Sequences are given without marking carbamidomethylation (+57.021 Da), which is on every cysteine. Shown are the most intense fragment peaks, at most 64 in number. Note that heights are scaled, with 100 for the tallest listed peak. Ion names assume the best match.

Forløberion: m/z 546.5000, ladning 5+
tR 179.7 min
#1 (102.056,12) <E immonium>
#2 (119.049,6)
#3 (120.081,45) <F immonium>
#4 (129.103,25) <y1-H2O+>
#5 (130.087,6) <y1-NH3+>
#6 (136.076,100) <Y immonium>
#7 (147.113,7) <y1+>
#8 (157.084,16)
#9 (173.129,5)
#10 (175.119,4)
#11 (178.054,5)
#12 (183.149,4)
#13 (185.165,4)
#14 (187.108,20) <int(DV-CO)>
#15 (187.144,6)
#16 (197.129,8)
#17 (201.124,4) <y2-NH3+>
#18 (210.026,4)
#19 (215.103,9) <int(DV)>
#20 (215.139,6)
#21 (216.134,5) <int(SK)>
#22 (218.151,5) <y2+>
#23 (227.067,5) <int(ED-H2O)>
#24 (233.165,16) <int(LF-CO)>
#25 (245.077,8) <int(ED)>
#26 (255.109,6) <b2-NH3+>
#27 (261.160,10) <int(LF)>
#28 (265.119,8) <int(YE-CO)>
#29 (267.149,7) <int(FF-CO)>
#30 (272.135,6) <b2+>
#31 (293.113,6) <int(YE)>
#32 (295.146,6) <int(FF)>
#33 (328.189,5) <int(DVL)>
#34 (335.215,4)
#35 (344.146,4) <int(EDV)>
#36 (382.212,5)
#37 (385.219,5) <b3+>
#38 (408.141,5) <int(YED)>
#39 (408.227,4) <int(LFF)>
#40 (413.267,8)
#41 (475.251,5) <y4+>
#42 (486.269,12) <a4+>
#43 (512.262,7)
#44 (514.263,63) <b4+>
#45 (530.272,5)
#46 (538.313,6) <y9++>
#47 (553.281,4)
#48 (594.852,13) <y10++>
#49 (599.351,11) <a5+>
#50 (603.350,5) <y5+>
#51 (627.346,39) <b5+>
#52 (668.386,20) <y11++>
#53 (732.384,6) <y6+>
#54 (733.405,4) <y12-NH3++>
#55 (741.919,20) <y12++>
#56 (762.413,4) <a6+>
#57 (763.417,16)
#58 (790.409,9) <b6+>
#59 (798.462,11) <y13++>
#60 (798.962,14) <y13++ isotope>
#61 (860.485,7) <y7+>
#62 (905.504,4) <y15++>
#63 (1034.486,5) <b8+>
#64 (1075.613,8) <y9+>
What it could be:
1. DRLEIYEDVLFFLSKKEKEQAK - 0.90
Modifications: none | Mass error: +5.6 ppm | Matched intensity: 84% | Backbone bonds with an ion: 18 of 21 | Taxon: Homo sapiens | Neutral mass: 2727.464 Da

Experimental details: The sample was obtained from Homo sapiens. Experimental condition: material: peripheral blood mononuclear cells; treatment: inflammatory stimulation; extract: nuclear proteins; method: Q Exactive LC-MS/MS. Enzyme used for proteolysis: trypsin. Spectra were acquired by HCD fragmentation.